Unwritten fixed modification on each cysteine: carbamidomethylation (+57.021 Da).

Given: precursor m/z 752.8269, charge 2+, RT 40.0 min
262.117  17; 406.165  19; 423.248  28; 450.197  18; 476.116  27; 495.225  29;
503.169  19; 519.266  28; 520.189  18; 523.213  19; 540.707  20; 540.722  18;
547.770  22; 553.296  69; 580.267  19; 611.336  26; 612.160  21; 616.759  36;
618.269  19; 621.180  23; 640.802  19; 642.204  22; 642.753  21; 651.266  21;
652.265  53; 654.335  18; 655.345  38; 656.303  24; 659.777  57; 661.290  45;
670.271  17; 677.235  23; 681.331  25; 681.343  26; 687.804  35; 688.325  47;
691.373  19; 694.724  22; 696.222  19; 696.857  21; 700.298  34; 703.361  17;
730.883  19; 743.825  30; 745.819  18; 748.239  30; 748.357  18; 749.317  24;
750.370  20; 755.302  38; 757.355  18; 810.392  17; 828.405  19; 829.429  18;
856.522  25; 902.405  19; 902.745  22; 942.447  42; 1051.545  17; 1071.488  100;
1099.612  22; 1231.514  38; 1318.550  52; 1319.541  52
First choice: SVSCENFEEYLK, very strong, 99%
Mods: only the fixed ones
Theoretical neutral mass: 1503.6552 Da
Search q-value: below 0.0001
Measured neutral mass: 1503.639 Da
Fragment annotation: {"y8": 1071.488, "y10^2": 659.777, "y10": 1318.550, "y7": 942.447, "y9": 1231.514, "precursor-H2O^2": 743.825, "y5": 681.343, "y10-NH3^2": 651.266, "y6": 828.405, "y6-H2O": 810.392}

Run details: Recorded for this sample: organism: Macaca fascicularis; material: sperm. The proteins underwent trypsin digestion. Spectra were acquired on timsTOF Pro.